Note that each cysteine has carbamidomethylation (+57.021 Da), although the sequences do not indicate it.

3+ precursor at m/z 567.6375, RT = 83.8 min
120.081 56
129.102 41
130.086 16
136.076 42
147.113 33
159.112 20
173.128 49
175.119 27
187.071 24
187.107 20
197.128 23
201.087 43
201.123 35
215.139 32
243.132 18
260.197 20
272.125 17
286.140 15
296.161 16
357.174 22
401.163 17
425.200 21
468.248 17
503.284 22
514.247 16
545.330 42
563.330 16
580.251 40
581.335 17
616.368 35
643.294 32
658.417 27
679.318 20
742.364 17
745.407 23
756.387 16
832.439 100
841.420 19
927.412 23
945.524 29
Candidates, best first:
1) EIAEAEILSELNEIK (99%)
Molecular formula: C74H125N17O28
Error: +1.6 ppm
Intensity explained: 47%
Bonds covered: 10 of 14
Protein: Methyltransferase domain-containing protein (A0A7M7QCV2)
Species: Nasonia vitripennis
Measured neutral mass: 1699.891 Da
Labelled peaks: 129.102 (y1-H2O) | 130.086 (y1-NH3) | 147.113 (y1) | 215.139 (a2) | 243.132 (b2) | 260.197 (y2) | 272.125 (int(AEA)) | 296.161 (b3-H2O) | 357.174 (int(ELN)) | 401.163 (int(AEAE)) | 425.200 (b4-H2O) | 503.284 (y4) | 514.247 (b5) | 616.368 (y5) | 643.294 (b6) | 745.407 (y6) | 756.387 (b7) | 832.439 (y7) | 945.524 (y8)

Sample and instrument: Organism of origin: Nasonia vitripennis. Proteolytic enzyme: trypsin. Data were collected on Q Exactive HF.